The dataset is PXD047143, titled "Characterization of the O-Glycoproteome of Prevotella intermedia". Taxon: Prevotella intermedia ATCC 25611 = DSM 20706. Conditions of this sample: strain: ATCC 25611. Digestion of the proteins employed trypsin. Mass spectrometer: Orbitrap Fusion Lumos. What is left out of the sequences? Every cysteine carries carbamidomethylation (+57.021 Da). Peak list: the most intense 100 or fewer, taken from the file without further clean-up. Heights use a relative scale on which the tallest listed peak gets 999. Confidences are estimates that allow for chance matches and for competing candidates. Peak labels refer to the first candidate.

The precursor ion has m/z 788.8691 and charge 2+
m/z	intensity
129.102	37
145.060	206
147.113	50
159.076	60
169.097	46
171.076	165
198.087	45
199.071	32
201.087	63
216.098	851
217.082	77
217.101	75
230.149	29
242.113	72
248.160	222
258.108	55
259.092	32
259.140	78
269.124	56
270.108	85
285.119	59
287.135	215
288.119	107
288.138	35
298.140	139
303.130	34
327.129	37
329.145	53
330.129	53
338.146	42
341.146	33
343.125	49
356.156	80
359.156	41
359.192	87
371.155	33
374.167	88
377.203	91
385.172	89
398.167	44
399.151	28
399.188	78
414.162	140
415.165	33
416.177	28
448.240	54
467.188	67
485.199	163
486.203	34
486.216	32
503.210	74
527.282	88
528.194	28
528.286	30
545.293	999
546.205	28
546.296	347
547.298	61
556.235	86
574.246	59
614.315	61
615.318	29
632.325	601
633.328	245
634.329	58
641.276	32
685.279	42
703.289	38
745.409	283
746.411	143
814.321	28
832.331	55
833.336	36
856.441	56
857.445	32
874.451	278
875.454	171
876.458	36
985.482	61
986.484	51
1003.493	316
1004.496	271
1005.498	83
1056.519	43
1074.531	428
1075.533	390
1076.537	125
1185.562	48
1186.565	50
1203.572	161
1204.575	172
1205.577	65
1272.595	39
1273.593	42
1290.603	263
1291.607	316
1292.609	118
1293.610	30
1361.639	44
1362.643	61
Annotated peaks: 147.113 = y1 +K, 248.160 = y2 +T, 377.203 = y3 +E, 448.240 = y4 +A, 545.293 = y5 +P, 632.325 = y6 +S, 745.409 = y7 +L, 874.451 = y8 +E, 1003.493 = y9 +E, 1074.531 = y10 +A, 1203.572 = y11 +E, 1290.603 = y12 +S, 1361.639 = y13 +A, 145.060 = b2 +SG, 216.098 = b3 +A, 287.135 = b4 +A, 374.167 = b5 +S, 503.210 = b6 +E, 574.246 = b7 +A, 703.289 = b8 +E, 832.331 = b9 +E, 129.102 = y1-H2O, 230.149 = y2-H2O, 359.192 = y3-H2O, 527.282 = y5-H2O, 614.315 = y6-H2O, 856.441 = y8-H2O, 985.482 = y9-H2O, 1056.519 = y10-H2O, 1185.562 = y11-H2O, 1272.595 = y12-H2O, 198.087 = b3-H2O, 269.124 = b4-H2O, 356.156 = b5-H2O, 485.199 = b6-H2O, 556.235 = b7-H2O, 685.279 = b8-H2O, 814.321 = b9-H2O, 259.140 = a4, 159.076 = internal AS, 169.097 = internal PA, 199.071 = internal SE-H2O, 201.087 = internal EA, 217.082 = internal SE, 259.092 = internal EE, 270.108 = internal ASE-H2O, 288.119 = internal ASE, 298.140 = internal PAE, 330.129 = internal EAE, 359.156 = internal AASE, 385.172 = internal SPAE, 399.188 = internal PAET, 217.101 = b3 13C, 288.138 = b4 13C, 486.203 = b6-H2O 13C, 528.286 = y5-H2O 13C, 546.296 = y5 13C, 547.298 = y5 13C2, 615.318 = y6-H2O 13C, 633.328 = y6 13C, 634.329 = y6 13C2, 746.411 = y7 13C, 833.336 = b9 13C, 857.445 = y8-H2O 13C, 875.454 = y8 13C, 876.458 = y8 13C2, 986.484 = y9-H2O 13C, 1004.496 = y9 13C, 1005.498 = y9 13C2, 1075.533 = y10 13C, 1076.537 = y10 13C2, 1186.565 = y11-H2O 13C, 1204.575 = y11 13C, 1205.577 = y11 13C2, 1273.593 = y12-H2O 13C, 1291.607 = y12 13C, 1292.609 = y12 13C2, 1293.610 = y12 13C3, 1362.643 = y13 13C
Best match: SGAASEAEELSPAETK - 0.99
Modifications: none
Molecular formula: C64H105N17O29
Mass error: -1.8 ppm
Matched intensity: 91%
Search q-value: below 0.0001
Measured neutral mass: 1575.724 Da